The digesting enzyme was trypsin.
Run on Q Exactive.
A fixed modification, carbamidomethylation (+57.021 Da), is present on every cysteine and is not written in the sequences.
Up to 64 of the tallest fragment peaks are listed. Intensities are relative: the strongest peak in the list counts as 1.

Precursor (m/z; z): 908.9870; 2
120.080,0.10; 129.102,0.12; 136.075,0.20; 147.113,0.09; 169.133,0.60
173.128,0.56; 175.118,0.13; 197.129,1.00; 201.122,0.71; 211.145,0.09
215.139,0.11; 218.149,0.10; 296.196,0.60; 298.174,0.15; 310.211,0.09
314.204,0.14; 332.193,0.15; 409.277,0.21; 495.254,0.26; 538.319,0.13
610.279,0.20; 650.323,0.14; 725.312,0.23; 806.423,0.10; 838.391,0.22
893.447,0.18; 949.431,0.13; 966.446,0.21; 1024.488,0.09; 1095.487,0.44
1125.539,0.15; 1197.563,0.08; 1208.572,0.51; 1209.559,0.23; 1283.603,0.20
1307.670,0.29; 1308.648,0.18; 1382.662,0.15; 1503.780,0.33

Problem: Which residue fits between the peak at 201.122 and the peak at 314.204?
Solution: The observed gap, 113.082, agrees with the residue mass of leucine or isoleucine (L/I), 113.084.

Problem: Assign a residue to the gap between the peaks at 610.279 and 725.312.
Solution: The gap amounts to 115.033; the matching residue is aspartate (D) at residue mass 115.027.

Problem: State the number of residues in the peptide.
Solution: Length: 16 residues.

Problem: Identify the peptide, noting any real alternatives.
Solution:
#1 SLLPVVLEQLDDYNAK, probability 0.99

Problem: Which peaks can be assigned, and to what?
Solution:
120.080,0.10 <?>; 129.102,0.12 <y_1-H2O>; 136.075,0.20 <Imm-Y>; 147.113,0.09 <y_1>; 169.133,0.60 <int. PV-CO>
173.128,0.56 <a_2>; 175.118,0.13 <?>; 197.129,1.00 <int. PV>; 201.122,0.71 <b_2>; 211.145,0.09 <int. LP>
215.139,0.11 <?>; 218.149,0.10 <y_2>; 296.196,0.60 <b_3-H2O>; 298.174,0.15 <?>; 310.211,0.09 <int. LPV>
314.204,0.14 <b_3>; 332.193,0.15 <y_3>; 409.277,0.21 <int. LPVV>; 495.254,0.26 <y_4>; 538.319,0.13 <int. PVVLE>
610.279,0.20 <y_5>; 650.323,0.14 <?>; 725.312,0.23 <y_6>; 806.423,0.10 <?>; 838.391,0.22 <y_7>
893.447,0.18 <?>; 949.431,0.13 <y_8-NH3>; 966.446,0.21 <y_8>; 1024.488,0.09 <?>; 1095.487,0.44 <y_9>
1125.539,0.15 <?>; 1197.563,0.08 <?>; 1208.572,0.51 <y_10>; 1209.559,0.23 <?>; 1283.603,0.20 <?>
1307.670,0.29 <y_11>; 1308.648,0.18 <?>; 1382.662,0.15 <?>; 1503.780,0.33 <y_13>

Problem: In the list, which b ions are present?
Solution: b2 and b3.

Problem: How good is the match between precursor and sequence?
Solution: Compared with the calculated m/z (908.9882), the error amounts to -1.3 ppm.

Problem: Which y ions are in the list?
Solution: y1, y2, y3, y4, y5, y6, y7, y8, y9, y10, y11 and y13.

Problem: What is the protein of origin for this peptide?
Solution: Laminin subunit alpha-4 (Lama4, F1LTF8), residues 462 to 477; number of other genes with the same peptide: 1.